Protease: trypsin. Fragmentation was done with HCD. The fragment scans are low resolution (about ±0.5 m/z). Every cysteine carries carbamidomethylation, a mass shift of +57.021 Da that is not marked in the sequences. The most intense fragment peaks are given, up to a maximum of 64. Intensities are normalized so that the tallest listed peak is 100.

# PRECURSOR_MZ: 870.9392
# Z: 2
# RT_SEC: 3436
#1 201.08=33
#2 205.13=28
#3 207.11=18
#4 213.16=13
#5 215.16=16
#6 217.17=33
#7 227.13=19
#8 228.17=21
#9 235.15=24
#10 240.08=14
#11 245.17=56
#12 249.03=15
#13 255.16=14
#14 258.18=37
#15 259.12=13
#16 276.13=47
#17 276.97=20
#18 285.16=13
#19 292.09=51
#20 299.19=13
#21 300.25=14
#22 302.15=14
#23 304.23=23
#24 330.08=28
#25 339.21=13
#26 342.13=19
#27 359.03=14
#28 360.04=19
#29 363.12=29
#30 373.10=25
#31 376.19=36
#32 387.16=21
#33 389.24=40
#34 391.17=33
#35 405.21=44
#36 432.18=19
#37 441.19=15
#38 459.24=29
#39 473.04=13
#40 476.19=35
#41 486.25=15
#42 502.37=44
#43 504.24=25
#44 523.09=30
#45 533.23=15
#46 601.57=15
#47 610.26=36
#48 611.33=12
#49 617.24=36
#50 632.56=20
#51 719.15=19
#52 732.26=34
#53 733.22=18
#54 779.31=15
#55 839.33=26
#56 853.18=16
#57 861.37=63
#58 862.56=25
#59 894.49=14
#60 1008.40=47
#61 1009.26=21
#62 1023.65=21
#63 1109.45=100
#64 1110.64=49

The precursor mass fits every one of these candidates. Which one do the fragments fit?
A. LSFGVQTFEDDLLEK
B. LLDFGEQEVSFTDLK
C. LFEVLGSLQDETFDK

Answer: A
Ion types: b and y; matched: 12 for A, 4 for B and 0 for C.

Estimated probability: 0.99
Peak identities:
y9+	1109.45
y7+	861.37
y9+ iso1	1110.64
y2+	276.13
y8+	1008.40
b4+	405.21
y4+	502.37
y3+	389.24
y5+	617.24
y6+	732.26
b2+	201.08
b3-H2O+	330.08
y7+ iso1	862.56
b5+	504.24
y8+ iso1	1009.26
b4-H2O+	387.16
y6+ iso1	733.22
b5-H2O+	486.25